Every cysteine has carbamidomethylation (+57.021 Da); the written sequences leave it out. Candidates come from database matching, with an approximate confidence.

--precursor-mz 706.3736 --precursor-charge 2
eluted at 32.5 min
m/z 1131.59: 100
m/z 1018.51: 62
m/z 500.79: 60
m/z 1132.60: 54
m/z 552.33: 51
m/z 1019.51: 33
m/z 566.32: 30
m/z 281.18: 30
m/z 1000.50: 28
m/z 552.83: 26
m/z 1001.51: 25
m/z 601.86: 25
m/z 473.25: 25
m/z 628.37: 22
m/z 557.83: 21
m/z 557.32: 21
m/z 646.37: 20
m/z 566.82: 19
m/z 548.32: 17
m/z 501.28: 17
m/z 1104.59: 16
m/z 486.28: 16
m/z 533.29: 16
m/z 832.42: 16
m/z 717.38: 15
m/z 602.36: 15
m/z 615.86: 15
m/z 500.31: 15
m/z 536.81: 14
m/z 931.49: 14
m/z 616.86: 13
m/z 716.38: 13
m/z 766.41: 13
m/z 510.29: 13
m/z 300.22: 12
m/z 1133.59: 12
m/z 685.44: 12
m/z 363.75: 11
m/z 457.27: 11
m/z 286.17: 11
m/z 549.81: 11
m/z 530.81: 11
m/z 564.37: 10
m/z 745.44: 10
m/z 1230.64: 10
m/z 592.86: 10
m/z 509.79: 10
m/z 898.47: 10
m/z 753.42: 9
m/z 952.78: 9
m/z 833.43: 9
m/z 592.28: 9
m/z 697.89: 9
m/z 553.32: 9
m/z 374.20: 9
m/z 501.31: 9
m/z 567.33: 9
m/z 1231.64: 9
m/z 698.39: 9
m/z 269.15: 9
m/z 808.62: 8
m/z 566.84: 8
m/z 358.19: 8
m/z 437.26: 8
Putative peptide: SKYGPIADVSIVY
Assignment confidence: confident, 99%
Alternatives: n/a
Modified residues: none
Calculated mass: 1410.7395 Da
Error: -4.8 ppm
Share of listed intensity explained: 41%
Organism: Homo sapiens
Residues whose order the peaks leave open: S1-P5
Annotated peaks: y2 281.18, b5 533.29, b11++ 566.32, b6-H2O 628.37, b6 646.37, b7 717.38, y7 766.41, b8 832.42, b8 isotope 833.43, b9 931.49, b10-H2O 1000.50, b10 1018.51, b10 isotope 1019.51, b11 1131.59, b11 isotope 1132.60, b12 1230.64, b12 isotope 1231.64

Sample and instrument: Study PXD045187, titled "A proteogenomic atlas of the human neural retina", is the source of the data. The sample was obtained from Homo sapiens. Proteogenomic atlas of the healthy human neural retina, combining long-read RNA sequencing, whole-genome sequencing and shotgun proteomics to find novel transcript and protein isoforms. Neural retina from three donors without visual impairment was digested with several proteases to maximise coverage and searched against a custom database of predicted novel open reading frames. Experimental condition: material: neural retina; clinical group: healthy (no visual impairment). Proteolytic enzyme: chymotrypsin. Tandem mass spectra were obtained on timsTOF Pro 2. Fragment tolerance: 0.5 m/z.